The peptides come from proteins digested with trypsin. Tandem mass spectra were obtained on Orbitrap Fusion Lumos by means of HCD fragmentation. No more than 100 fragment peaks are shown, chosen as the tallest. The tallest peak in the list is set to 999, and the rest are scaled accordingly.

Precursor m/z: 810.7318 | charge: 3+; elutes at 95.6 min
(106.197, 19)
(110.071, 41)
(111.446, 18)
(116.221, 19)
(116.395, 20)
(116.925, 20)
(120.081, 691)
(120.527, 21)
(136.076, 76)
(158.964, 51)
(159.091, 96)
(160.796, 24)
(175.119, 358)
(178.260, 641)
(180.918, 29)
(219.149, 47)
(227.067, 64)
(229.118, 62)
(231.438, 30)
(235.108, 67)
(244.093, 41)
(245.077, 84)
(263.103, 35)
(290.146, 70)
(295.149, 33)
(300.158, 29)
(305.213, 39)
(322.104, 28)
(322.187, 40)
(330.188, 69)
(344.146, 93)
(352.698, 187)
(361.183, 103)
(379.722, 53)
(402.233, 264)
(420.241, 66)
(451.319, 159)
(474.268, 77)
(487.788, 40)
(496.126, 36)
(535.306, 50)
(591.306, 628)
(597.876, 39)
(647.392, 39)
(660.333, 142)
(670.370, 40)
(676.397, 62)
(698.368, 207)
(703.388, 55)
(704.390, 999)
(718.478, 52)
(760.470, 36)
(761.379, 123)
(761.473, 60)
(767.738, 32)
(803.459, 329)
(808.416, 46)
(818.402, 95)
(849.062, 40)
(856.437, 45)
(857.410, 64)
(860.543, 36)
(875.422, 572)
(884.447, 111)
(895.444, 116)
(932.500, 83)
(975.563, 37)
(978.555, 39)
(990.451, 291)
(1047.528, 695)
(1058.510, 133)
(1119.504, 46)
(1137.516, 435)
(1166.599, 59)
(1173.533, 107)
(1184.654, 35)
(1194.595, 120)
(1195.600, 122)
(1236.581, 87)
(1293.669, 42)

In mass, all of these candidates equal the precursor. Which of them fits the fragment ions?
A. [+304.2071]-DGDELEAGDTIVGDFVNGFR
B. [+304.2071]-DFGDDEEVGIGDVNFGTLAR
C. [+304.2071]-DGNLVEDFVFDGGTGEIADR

Choice C, [+304.2071]-DGNLVEDFVFDGGTGEIADR. Number of matched b and y ions: 3 for A, 2 for B and 19 for C.

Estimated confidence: 99%
Marked peaks: imm(F) (120.081) | y1 (175.119) | int(ED-H2O) (227.067) | int(VE) (229.118) | int(DF-CO) (235.108) | int(ED) (245.077) | int(DF) (263.103) | y2 (290.146) | int(GEI) (300.158) | cleaved tag (305.213) | int(VED) (344.146) | y3 (361.183) | b1 (420.241) | y4 (474.268) | b3 (591.306) | y6 (660.333) | a4 (676.397) | b4 (704.390) | y7 (761.379) | b5 (803.459) | y8 (818.402) | y9-H2O (857.410) | y9 (875.422) | b6 (932.500) | y10 (990.451) | b7 (1047.528) | y11-H2O (1119.504) | y11 (1137.516) | a8 (1166.599) | b8 (1194.595) | b8 isotope (1195.600) | y12 (1236.581) | b9 (1293.669)